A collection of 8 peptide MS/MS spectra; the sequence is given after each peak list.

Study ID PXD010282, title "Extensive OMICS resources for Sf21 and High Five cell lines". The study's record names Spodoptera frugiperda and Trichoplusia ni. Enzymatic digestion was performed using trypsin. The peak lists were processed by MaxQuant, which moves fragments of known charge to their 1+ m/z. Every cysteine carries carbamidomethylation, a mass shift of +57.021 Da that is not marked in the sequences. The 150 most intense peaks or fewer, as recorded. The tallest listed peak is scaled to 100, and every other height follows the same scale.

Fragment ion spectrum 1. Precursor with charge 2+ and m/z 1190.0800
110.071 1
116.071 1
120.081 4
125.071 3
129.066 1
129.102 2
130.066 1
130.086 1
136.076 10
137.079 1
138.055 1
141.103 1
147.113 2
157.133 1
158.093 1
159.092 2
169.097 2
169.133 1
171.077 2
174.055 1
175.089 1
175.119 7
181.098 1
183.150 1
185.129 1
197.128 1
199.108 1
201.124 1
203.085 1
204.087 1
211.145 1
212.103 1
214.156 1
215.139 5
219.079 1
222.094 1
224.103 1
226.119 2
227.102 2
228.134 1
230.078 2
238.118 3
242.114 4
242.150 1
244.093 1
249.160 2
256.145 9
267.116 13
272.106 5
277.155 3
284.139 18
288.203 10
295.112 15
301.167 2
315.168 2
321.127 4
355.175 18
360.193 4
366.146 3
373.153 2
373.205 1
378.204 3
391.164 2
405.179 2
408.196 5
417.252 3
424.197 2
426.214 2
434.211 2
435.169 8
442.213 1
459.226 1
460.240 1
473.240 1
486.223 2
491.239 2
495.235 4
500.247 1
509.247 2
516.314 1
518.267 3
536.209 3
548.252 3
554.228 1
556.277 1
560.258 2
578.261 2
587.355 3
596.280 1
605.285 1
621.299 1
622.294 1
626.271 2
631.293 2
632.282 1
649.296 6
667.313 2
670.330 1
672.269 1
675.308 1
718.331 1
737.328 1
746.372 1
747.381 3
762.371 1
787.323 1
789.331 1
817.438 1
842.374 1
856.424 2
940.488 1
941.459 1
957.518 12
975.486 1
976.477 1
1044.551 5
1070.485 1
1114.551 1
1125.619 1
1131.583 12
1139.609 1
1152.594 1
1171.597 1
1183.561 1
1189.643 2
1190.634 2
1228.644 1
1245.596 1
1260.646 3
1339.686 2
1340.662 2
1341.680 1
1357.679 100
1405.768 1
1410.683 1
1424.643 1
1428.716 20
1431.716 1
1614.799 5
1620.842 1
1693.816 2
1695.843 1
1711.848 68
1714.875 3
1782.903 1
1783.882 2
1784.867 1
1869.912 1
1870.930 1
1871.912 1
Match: MYLTSAPWAPESSPLCAVELR selected as M+1, probability 99%
Observed mass: 2378.145 Da (M+1 peak)
Residues the ladder does not order: M1-Y2, P10-E11, P14-L15, V18-E19
Peak labels: 175.119 y1, 288.203 y2, 516.314 y4, 587.355 y5, 747.381 y6, 957.518 y8, 1044.551 y9, 1131.583 y10, 1357.679 y12, 1428.716 y13, 1614.799 y14, 1711.848 y15, 856.424 y15++, 1869.912 y17, 295.112 b2, 408.196 b3, 509.247 b4, 596.280 b5, 667.313 b6, 158.093 y1-NH3, 940.488 y8-NH3, 1114.551 y10-NH3, 1340.662 y12-NH3, 578.261 b5-H2O, 649.296 b6-H2O, 267.116 a2, 141.103 internal AP-CO, 169.097 internal AP, 183.150 internal PL-CO, 197.128 internal LT-H2O, 199.108 internal PE-CO, 211.145 internal PL, 215.139 internal LT, 227.102 internal PE, 249.160 internal YL-CO, 256.145 internal PW-CO, 277.155 internal YL, 284.139 internal PW, 355.175 internal APW, 360.193 internal YLT-H2O, 373.205 internal LTSA, 378.204 internal YLT, 426.214 internal APWA, 442.213 internal PLCA, 136.076 imm(Y), 159.092 imm(W), 137.079 imm(Y) iso1, 1870.930 y17 iso1

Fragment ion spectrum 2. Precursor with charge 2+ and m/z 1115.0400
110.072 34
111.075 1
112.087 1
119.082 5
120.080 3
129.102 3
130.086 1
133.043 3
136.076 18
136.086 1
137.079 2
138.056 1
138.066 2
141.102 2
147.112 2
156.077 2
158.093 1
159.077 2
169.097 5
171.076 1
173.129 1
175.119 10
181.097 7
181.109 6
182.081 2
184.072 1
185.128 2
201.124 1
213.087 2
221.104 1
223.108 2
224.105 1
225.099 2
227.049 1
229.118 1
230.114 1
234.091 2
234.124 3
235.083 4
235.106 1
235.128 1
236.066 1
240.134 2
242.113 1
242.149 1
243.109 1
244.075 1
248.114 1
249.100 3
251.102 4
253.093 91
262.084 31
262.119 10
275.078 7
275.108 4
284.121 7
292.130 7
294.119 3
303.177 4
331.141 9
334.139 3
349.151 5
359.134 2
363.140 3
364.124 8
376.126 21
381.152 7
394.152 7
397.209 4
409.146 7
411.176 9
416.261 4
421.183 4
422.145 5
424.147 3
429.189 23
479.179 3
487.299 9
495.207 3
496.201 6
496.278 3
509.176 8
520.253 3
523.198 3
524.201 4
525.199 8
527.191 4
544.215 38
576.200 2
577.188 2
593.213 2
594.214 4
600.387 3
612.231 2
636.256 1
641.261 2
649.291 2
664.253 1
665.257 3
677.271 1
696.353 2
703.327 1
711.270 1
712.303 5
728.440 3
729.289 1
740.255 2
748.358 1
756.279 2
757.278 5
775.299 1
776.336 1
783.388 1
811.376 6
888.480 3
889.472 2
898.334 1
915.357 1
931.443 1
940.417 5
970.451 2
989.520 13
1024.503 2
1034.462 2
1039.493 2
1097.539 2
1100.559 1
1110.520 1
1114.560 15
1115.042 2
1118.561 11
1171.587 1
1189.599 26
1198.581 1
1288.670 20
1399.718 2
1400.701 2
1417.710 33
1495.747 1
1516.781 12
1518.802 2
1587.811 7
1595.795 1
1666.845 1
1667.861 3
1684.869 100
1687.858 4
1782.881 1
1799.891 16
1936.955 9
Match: YQHDPAVEVAETCQIALQR selected as M+1, probability 99%
Observed mass: 2228.065 Da (M+1 peak)
Residues the ladder does not order: Y1-Q2
Peak labels: 175.119 y1, 303.177 y2, 416.261 y3, 487.299 y4, 600.387 y5, 728.440 y6, 888.480 y7, 989.520 y8, 1118.561 y9, 1189.599 y10, 1288.670 y11, 1417.710 y12, 1516.781 y13, 1587.811 y14, 1684.869 y15, 1799.891 y16, 1936.955 y17, 292.130 b2, 429.189 b3, 544.215 b4, 641.261 b5, 712.303 b6, 811.376 b7, 940.417 b8, 1039.493 b9, 1110.520 b10, 158.093 y1-NH3, 1100.559 y9-H2O, 1171.587 y10-H2O, 1666.845 y15-H2O, 1782.881 y16-NH3, 1024.503 y18-NH3++, 411.176 b3-H2O, 527.191 b4-NH3, 141.102 internal PA-CO, 169.097 internal PA, 185.128 internal IA, 201.124 internal VE-CO, 213.087 internal DP, 225.099 internal HD-CO, 229.118 internal VE, 234.091 internal TC-CO, 242.149 internal QI, 244.075 internal TC-H2O, 253.093 internal HD, 262.084 internal TC, 381.152 internal QHD, 397.209 internal PAVE, 421.183 internal HDPA, 496.278 internal PAVEV, 110.072 imm(H), 112.087 imm(R-NH3), 133.043 imm(C(cam)), 136.076 imm(Y), 111.075 imm(H) iso1, 137.079 imm(Y) iso1, 1667.861 y15-H2O iso1

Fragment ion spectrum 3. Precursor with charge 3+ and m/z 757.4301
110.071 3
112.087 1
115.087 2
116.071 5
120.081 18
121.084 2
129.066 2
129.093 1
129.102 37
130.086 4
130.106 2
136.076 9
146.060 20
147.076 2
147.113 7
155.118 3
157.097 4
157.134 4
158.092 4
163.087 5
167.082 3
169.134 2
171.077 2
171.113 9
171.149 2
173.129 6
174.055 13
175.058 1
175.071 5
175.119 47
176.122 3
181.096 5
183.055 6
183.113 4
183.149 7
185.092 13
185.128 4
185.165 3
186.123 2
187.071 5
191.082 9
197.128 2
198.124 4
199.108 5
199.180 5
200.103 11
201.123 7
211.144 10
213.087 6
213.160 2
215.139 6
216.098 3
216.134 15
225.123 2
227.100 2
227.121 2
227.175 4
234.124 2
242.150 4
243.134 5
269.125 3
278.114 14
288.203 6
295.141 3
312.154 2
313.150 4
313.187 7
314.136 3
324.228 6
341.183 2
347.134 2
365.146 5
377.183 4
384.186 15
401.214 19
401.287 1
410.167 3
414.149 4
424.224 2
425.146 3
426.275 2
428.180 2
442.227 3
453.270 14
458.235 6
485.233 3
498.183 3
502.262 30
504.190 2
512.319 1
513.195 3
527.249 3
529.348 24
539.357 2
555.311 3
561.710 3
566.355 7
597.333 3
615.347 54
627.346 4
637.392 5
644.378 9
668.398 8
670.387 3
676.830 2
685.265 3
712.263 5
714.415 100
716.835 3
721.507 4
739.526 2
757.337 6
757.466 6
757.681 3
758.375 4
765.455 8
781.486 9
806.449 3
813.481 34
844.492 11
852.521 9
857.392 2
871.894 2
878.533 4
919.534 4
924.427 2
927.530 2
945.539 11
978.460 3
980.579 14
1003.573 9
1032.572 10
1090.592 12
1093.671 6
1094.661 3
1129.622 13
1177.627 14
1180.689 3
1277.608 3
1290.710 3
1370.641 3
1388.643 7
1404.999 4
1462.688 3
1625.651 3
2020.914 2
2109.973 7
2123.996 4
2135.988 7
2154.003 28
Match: SKPLLEIAQLSSW[+3.9949]VVITPER, probability 90%
Mass error: +0.1 ppm
Observed mass: 2269.268 Da
Residues the ladder does not order: S1-K2, S12-W13, P18-E19
Peak labels: 175.119 y1, 401.214 y3, 502.262 y4, 615.347 y5, 714.415 y6, 813.481 y7, 1090.592 y9, 1177.627 y10, 1290.710 y11, 216.134 b2, 313.187 b3, 157.097 b3++, 426.275 b4, 539.357 b5, 668.398 b6, 781.486 b7, 852.521 b8, 980.579 b9, 1093.671 b10, 1180.689 b11, 158.092 y1-NH3, 384.186 y3-NH3, 485.233 y4-NH3, 597.333 y5-H2O, 198.124 b2-H2O, 199.108 b2-NH3, 147.076 internal SS-CO, 157.134 internal IA-CO, 173.129 internal LS-CO, 175.071 internal SS, 183.113 internal LS-H2O, 183.149 internal PL-CO, 185.128 internal IA, 185.165 internal VI-CO, 197.128 internal IT-H2O, 199.180 internal LL-CO, 200.103 internal AQ, 201.123 internal LS, 211.144 internal PL, 213.160 internal VI, 215.139 internal IT, 225.123 internal LE-H2O, 227.175 internal LL, 242.150 internal QL, 243.134 internal LE, 278.114 internal SW[+3.9949], 324.228 internal PLL, 347.134 internal SSW[+3.9949]-H2O, 365.146 internal SSW[+3.9949], 377.183 internal SW[+3.9949]V, 442.227 internal EIAQ, 453.270 internal PLLE, 566.355 internal PLLEI, 637.392 internal PLLEIA, 112.087 imm(R-NH3), 176.122 y1 iso1

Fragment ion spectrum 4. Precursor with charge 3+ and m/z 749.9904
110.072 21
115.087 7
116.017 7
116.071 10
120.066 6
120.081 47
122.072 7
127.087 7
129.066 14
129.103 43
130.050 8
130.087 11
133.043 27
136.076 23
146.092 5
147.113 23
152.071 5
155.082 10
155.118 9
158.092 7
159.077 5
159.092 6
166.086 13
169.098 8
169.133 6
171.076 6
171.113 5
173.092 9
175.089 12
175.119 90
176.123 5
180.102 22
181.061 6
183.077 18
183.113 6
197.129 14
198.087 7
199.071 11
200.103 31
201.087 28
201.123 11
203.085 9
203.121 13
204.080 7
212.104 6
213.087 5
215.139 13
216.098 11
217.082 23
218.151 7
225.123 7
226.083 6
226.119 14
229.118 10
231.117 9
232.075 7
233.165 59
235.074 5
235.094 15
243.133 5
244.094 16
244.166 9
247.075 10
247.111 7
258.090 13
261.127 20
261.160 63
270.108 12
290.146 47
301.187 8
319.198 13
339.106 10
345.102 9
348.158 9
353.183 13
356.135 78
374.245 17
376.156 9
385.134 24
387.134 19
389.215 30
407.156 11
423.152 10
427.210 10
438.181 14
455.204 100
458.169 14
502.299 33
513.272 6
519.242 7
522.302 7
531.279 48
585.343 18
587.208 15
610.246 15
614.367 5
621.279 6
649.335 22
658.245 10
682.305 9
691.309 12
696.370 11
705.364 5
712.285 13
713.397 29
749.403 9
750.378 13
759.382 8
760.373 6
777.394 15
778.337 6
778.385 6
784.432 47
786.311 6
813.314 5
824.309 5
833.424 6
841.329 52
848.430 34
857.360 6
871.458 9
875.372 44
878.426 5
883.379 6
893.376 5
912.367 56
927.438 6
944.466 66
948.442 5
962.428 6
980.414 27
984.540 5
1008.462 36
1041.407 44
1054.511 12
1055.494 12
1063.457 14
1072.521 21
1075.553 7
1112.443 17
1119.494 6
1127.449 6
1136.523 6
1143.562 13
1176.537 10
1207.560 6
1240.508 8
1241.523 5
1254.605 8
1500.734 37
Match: W[+31.9898]HVPCEAEAQCAQM[+15.9949]LVDR, probability 90%
Mass error: -0.6 ppm
Observed mass: 2246.949 Da
Residues the ladder does not order: W1-H2, P4-C5
Peak labels: 175.119 y1, 290.146 y2, 389.215 y3, 502.299 y4, 649.335 y5, 777.394 y6, 848.430 y7, 1008.462 y8, 1136.523 y9, 1207.560 y10, 356.135 b2, 455.204 b3, 712.285 b5, 841.329 b6, 912.367 b7, 1041.407 b8, 1112.443 b9, 1240.508 b10, 158.092 y1-NH3, 713.397 y6-CH4SO, 759.382 y6-H2O, 760.373 y6-NH3, 784.432 y7-CH4SO, 944.466 y8-CH4SO, 1072.521 y9-CH4SO, 1119.494 y9-NH3, 1143.562 y10-CH4SO, 427.210 a3, 387.134 internal PCE, 458.169 internal PCEA, 110.072 imm(H), 133.043 imm(C(cam)), 159.092 imm(W), 176.123 y1 iso1

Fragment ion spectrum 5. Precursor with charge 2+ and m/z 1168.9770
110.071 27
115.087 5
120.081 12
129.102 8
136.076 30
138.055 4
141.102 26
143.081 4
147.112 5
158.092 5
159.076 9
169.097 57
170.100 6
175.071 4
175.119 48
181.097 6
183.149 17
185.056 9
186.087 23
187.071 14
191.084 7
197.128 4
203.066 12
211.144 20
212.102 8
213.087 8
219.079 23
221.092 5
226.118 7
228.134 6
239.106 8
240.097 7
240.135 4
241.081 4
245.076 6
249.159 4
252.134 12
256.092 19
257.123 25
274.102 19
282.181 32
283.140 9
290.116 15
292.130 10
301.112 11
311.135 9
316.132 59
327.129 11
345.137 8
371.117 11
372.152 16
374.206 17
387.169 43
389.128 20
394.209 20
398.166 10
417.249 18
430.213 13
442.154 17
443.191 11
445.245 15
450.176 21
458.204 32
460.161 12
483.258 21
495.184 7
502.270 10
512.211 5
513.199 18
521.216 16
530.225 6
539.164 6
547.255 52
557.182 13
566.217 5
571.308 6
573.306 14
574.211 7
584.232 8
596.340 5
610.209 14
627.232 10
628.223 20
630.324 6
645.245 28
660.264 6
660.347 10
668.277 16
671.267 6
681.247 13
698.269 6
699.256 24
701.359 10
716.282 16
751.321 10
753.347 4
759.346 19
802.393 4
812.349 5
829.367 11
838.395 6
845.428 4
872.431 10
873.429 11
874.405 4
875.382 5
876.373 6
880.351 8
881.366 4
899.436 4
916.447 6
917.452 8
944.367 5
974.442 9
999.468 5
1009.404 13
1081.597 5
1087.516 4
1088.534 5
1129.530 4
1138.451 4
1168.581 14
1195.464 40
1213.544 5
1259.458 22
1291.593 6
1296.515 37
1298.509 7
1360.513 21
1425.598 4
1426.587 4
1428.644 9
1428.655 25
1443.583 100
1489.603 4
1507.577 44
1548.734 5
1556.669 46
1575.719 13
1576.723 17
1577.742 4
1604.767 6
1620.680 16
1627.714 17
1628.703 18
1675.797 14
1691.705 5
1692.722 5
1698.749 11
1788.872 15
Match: DSADANAAIFTGEEEM[+15.9949]FACDR selected as M+1, probability 99%
Observed mass: 2335.939 Da (M+1 peak)
Residues the ladder does not order: D1-S2, G12-E14, E15-M16, C19-D20
Peak labels: 175.119 y1, 450.176 y3, 521.216 y4, 668.277 y5, 944.367 y7, 1259.458 y10, 1360.513 y11, 1507.577 y12, 1620.680 y13, 1691.705 y14, 203.066 b2, 274.102 b3, 389.128 b4, 460.161 b5, 574.211 b6, 645.245 b7, 716.282 b8, 829.367 b9, 158.092 y1-NH3, 751.321 y6-CH4SO, 1009.404 y8-CH4SO, 1138.451 y9-CH4SO, 1195.464 y10-CH4SO, 1296.515 y11-CH4SO, 1443.583 y12-CH4SO, 1556.669 y13-CH4SO, 1698.749 y15-CH4SO, 185.056 b2-H2O, 256.092 b3-H2O, 371.117 b4-H2O, 442.154 b5-H2O, 557.182 b6-NH3, 627.232 b7-H2O, 628.223 b7-NH3, 698.269 b8-H2O, 699.256 b8-NH3, 812.349 b9-NH3, 175.071 a2, 257.123 internal ANA, 301.112 internal DAN, 345.137 internal SADA, 372.152 internal ADAN, 120.081 imm(F), 1692.722 y14 iso1

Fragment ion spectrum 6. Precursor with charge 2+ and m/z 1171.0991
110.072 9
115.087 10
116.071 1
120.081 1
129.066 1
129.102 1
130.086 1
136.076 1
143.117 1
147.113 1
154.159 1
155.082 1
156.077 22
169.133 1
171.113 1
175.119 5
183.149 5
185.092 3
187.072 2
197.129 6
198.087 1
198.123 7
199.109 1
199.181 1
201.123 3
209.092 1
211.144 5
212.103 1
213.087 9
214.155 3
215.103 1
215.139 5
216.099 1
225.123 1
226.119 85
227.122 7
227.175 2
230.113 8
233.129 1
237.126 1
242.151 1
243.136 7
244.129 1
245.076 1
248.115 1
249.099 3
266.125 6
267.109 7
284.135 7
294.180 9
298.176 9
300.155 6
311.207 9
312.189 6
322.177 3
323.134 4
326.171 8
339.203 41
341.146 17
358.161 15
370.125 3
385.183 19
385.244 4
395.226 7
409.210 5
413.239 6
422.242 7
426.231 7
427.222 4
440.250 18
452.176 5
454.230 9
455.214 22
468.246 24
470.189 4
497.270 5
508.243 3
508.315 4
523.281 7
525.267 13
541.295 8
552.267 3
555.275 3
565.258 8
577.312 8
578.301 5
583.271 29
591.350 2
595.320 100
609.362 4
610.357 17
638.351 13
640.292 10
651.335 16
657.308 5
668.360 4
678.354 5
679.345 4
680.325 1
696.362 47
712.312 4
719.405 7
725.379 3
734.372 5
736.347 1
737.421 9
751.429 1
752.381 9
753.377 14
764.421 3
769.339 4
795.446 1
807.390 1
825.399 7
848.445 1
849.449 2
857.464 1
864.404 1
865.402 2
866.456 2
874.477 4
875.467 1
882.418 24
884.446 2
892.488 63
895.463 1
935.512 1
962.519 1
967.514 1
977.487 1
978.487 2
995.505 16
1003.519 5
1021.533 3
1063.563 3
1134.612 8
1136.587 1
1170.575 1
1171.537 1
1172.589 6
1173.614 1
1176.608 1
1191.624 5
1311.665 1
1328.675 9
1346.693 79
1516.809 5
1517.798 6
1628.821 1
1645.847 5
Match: LEDPQIEGIPDLEPVTPLTQH, probability 99%
Mass error: -0.5 ppm
Observed mass: 2340.184 Da
Residues the ladder does not order: L1-E2, P10-D11, P14-T16, P17-L18
Peak labels: 156.077 y1, 284.135 y2, 385.183 y3, 595.320 y5, 892.488 y8, 1021.533 y9, 1134.612 y10, 1346.693 y12, 1516.809 y14, 243.136 b2, 358.161 b3, 455.214 b4, 583.271 b5, 696.362 b6, 825.399 b7, 882.418 b8, 995.505 b9, 266.125 y2-H2O, 267.109 y2-NH3, 577.312 y5-H2O, 679.345 y6-NH3, 874.477 y8-H2O, 875.467 y8-NH3, 1003.519 y9-H2O, 1328.675 y12-H2O, 225.123 b2-H2O, 565.258 b5-H2O, 807.390 b7-H2O, 864.404 b8-H2O, 865.402 b8-NH3, 977.487 b9-H2O, 978.487 b9-NH3, 215.139 a2, 427.222 a4, 555.275 a5, 668.360 a6, 967.514 a9, 143.117 internal GI-CO, 169.133 internal PV-CO, 171.113 internal GI, 183.149 internal IP-CO, 185.092 internal DP-CO, 187.072 internal EG, 197.129 internal PV, 198.123 internal PQ-CO, 199.109 internal TP, 201.123 internal VT, 211.144 internal IP, 212.103 internal TQ-H2O, 213.087 internal DP, 214.155 internal QI-CO, 226.119 internal PQ, 230.113 internal TQ, 242.151 internal QI, 245.076 internal ED, 298.176 internal PVT, 300.155 internal IEG, 326.171 internal IPD, 339.203 internal PQI, 341.146 internal DPQ, 395.226 internal PVTP, 413.239 internal IEGI, 440.250 internal PLTQ, 454.230 internal DPQI, 468.246 internal PQIE, 470.189 internal EDPQ, 508.315 internal PVTPL, 525.267 internal PQIEG, 552.267 internal PDLEP, 609.362 internal PVTPLT, 638.351 internal PQIEGI, 651.335 internal PDLEPV, 110.072 imm(H), 227.122 internal PQ iso1

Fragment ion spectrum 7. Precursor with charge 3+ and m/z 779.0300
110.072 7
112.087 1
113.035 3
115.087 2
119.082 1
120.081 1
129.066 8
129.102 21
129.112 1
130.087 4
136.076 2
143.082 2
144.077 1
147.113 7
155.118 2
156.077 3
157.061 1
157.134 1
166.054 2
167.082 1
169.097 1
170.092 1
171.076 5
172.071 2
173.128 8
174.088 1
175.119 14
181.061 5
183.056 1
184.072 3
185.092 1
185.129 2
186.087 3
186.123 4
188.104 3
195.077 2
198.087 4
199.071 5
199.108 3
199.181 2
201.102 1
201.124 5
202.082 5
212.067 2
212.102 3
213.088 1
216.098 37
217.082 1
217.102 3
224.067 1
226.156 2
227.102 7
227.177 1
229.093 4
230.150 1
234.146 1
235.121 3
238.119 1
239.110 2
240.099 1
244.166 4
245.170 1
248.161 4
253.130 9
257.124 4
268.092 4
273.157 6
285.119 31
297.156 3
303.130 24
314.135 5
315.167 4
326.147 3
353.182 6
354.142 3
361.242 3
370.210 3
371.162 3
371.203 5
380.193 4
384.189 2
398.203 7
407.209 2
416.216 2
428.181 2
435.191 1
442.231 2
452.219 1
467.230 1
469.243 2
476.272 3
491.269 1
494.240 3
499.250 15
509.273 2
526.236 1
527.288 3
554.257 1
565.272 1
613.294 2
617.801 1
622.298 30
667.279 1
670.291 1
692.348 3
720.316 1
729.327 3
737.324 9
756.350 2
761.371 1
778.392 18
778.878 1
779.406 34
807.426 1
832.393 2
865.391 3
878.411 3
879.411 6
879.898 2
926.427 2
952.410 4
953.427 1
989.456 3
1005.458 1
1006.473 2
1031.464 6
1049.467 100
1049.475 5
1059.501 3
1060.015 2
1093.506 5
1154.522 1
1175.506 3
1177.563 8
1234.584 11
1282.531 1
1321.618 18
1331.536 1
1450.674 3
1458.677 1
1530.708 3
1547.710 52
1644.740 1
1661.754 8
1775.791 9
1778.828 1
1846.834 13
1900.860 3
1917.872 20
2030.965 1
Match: TNSIAANNPESGKPSQDGASTMR selected as M+2, probability 99%
Observed mass: 2334.068 Da (M+2 peak)
Residues the ladder does not order: T1-N2, P9-E10, T21-M22
Peak labels: 175.119 y1, 407.209 y3, 494.240 y4, 565.272 y5, 622.298 y6, 737.324 y7, 865.391 y8, 952.410 y9, 1049.467 y10, 1177.563 y11, 1234.584 y12, 617.801 y12++, 1321.618 y13, 1547.710 y15, 1661.754 y16, 1775.791 y17, 1846.834 y18, 1917.872 y19, 2030.965 y20, 1059.501 y21++, 216.098 b2, 303.130 b3, 416.216 b4, 239.110 y4-NH3++, 1031.464 y10-H2O, 1644.740 y16-NH3, 1900.860 y19-NH3, 198.087 b2-H2O, 199.071 b2-NH3, 285.119 b3-H2O, 398.203 b4-H2O, 469.243 b5-H2O, 1005.458 b21-H2O++, 188.104 a2, 115.087 internal AA-CO, 129.066 internal GA, 143.082 internal AA, 157.134 internal IA-CO, 167.082 internal PS-H2O, 173.128 internal SI-CO, 174.088 internal NS-CO, 184.072 internal NS-H2O, 185.092 internal PS, 185.129 internal IA, 186.087 internal AN, 186.123 internal GK, 199.108 internal PE-CO, 201.124 internal SI, 202.082 internal NS, 212.102 internal NP, 217.082 internal ES, 226.156 internal KP, 227.102 internal PE, 229.093 internal NN, 257.124 internal AAN, 273.157 internal SGK, 297.156 internal NSI-H2O, 314.135 internal PES, 315.167 internal NSI, 326.147 internal NNP, 370.210 internal IAAN, 428.181 internal NPES, 499.250 internal PESGK, 112.087 imm(R-NH3), 129.112 imm(R), 217.102 b2 iso1

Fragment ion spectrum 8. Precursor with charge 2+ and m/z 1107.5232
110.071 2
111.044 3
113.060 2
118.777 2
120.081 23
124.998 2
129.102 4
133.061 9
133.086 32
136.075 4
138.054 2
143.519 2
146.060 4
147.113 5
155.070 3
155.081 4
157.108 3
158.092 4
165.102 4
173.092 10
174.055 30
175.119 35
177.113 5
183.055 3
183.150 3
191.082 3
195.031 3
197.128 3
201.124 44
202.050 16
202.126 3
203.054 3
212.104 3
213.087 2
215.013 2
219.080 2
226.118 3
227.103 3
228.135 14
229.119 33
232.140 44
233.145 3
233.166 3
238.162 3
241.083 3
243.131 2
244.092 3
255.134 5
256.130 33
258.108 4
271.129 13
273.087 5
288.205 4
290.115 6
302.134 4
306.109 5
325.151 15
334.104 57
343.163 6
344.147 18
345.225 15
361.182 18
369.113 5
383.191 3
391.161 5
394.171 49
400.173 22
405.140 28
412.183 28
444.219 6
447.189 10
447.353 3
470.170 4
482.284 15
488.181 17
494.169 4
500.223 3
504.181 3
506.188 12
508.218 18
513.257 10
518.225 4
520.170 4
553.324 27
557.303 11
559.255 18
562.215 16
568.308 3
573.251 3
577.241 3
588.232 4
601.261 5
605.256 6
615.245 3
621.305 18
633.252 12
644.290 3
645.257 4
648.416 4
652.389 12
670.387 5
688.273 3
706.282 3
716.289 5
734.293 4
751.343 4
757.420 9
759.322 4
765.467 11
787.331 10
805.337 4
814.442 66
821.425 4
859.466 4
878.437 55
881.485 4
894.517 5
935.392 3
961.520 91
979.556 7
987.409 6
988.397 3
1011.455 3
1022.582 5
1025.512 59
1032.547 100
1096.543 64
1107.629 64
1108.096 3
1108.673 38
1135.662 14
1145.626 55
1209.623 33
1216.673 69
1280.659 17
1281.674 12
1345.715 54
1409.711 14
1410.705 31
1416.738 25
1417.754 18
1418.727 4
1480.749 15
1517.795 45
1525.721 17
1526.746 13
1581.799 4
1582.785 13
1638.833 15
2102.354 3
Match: DIDW[+31.9898]ATAEALAFGSLLM[+15.9949]EGR, probability 90%
Mass error: +0.4 ppm
Observed mass: 2213.032 Da
Residues the ladder does not order: D1-I2, S14-L15
Peak labels: 175.119 y1, 232.140 y2, 361.182 y3, 508.218 y4, 621.305 y5, 821.425 y7, 878.437 y8, 1025.512 y9, 1096.543 y10, 1209.623 y11, 1280.659 y12, 1409.711 y13, 1480.749 y14, 1581.799 y15, 229.119 b2, 344.147 b3, 562.215 b4, 633.252 b5, 734.293 b6, 805.337 b7, 157.108 y1-H2O, 158.092 y1-NH3, 444.219 y4-CH4SO, 557.303 y5-CH4SO, 670.387 y6-CH4SO, 757.420 y7-CH4SO, 814.442 y8-CH4SO, 1032.547 y10-CH4SO, 1145.626 y11-CH4SO, 1216.673 y12-CH4SO, 1345.715 y13-CH4SO, 1517.795 y15-CH4SO, 615.245 b5-H2O, 716.289 b6-H2O, 787.331 b7-H2O, 987.409 b9-H2O, 201.124 a2, 605.256 a5, 302.134 internal TAE, 391.161 internal W[+31.9898]AT, 405.140 internal DW[+31.9898]A, 447.189 internal IDW[+31.9898], 506.188 internal DW[+31.9898]AT, 518.225 internal IDW[+31.9898]A, 120.081 imm(F), 202.126 a2 iso1, 233.145 y2 iso1